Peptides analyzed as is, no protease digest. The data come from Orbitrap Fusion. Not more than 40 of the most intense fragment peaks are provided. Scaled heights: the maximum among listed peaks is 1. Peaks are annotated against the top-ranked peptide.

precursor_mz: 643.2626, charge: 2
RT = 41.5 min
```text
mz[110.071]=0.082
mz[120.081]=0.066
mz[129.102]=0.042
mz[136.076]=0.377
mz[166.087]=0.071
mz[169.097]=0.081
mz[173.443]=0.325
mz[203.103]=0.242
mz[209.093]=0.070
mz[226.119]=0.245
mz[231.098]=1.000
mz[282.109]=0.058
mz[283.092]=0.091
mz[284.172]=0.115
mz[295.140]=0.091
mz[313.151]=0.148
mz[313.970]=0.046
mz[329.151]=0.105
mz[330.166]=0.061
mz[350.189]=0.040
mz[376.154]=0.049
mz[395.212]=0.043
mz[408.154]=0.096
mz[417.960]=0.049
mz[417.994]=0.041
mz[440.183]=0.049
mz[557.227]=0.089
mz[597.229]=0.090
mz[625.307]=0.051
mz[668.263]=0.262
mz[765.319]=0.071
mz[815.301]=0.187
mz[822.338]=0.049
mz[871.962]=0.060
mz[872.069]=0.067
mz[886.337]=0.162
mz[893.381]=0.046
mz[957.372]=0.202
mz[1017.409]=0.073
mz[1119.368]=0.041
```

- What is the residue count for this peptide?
  It contains 11 residues.

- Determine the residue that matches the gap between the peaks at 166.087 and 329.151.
  Subtraction gives 163.064, which matches the residue mass of tyrosine (Y) (163.063).

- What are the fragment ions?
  {"110.071": "Imm-H", "120.081": "Imm-F", "136.076": "Imm-Y", "166.087": "y1", "329.151": "y2", "408.154": "b7++", "597.229": "b5", "668.263": "b6", "815.301": "b7", "822.338": "b8-CH4SO", "886.337": "b8", "893.381": "b9-CH4SO", "957.372": "b9"}

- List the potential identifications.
  * SEHDQAM[Oxidation]AAYF: firm, 99%

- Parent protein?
  Cell division cycle protein 16 homolog (CDC16, Q13042), residues 348 to 358.

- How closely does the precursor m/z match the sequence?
  The calculated m/z equals 643.2613; accordingly, the error equals +2.0 ppm.

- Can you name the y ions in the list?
  y1 and y2.